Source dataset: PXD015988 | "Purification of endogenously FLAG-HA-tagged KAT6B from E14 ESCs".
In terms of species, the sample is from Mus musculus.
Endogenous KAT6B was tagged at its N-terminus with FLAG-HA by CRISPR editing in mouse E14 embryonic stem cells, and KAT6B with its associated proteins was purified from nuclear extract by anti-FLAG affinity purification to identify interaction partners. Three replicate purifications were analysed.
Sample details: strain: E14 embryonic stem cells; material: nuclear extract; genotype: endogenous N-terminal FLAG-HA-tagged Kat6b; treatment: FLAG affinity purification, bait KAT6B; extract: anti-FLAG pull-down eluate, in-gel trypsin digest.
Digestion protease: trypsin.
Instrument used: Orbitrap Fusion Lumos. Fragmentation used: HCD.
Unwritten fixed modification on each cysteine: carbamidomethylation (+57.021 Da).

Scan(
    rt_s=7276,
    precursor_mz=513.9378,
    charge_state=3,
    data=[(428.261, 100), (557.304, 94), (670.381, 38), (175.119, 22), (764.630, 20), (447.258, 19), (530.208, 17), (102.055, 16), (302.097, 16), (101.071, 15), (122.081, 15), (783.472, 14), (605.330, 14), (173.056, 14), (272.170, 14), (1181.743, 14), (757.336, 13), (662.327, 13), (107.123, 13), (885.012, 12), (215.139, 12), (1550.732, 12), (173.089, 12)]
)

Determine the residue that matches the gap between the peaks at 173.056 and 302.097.
The peaks are 129.041 apart, matching glutamate (E) with residue mass 129.043.

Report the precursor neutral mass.
1538.792 Da, i.e. (m/z − 1.00728) × 3.

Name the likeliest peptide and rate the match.
1. DGEEVVQLLEGVPR, probability 0.99

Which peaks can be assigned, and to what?
101.071,immonium Q
102.055,immonium E
173.056,b2+
175.119,y1+
272.170,y2+
302.097,b3+
428.261,y4+
447.258,y8-H2O++
530.208,b5+
557.304,y5+
670.381,y6+
757.336,b7+
783.472,y7+